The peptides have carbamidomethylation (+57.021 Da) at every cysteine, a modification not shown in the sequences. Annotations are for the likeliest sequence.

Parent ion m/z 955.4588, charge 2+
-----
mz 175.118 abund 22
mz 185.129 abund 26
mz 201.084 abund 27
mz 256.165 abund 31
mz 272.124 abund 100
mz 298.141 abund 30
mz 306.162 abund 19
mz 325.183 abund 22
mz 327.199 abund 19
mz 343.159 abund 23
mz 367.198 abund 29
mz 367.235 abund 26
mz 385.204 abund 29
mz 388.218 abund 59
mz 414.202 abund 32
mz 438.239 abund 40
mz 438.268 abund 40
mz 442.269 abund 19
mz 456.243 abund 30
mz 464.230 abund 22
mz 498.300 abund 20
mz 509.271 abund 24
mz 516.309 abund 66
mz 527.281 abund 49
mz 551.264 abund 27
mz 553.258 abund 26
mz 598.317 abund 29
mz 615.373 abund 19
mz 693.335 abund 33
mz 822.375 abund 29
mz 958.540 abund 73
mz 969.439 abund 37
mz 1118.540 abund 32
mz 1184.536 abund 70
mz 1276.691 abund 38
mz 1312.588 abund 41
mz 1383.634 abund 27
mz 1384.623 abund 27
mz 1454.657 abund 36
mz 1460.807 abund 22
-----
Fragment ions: 175.118 -> y1 +R | 306.162 -> y2 +M | 464.230 -> y4 +SA | 551.264 -> y5 +S | 693.335 -> y7 +AA | 822.375 -> y8 +E | 969.439 -> y9 +F | 1184.536 -> y11 +SQ | 1312.588 -> y12 +Q | 1383.634 -> y13 +A | 1454.657 -> y14 +A | 201.084 -> b2 +EA | 272.124 -> b3 +A | 385.204 -> b4 +L | 456.243 -> b5 +A | 527.281 -> b6 +A | 598.317 -> b7 +A | 367.198 -> b4-H2O | 438.239 -> b5-H2O | 509.271 -> b6-H2O | 185.129 -> internal AL | 256.165 -> internal AAL | 327.199 -> internal AALA
Rank 1: EAALAAAQSQFEAASSAMR, probability 99%
Calculated mass: 1908.9000 Da
Mass error: +1.6 ppm
Bonds covered: 14 of 18
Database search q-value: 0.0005
Protein: CBM20 domain-containing protein (CHLRE_12g492750v5, A0A2K3D1W5)
Measured neutral mass: 1908.903 Da
Residues the ladder does not order: E1-A2, S9-Q10, S16-A17

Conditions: The material is from Chlamydomonas reinhardtii. The study examines how the green alga Chlamydomonas reinhardtii adapts to moderate salt stress, which raises neutral lipid content without slowing growth. Exponential-phase cultures were given 0.1 M NaCl or plain TAP medium for 24 hours, and the nuclear proteome was compared in three biological replicates per condition. Sample conditions: strain: CC-503 cw92 mt+; material: cells; extract: nuclear proteins; medium: TAP medium; time: 24 h. The enzyme used for digestion was trypsin. The spectra were recorded on maXis.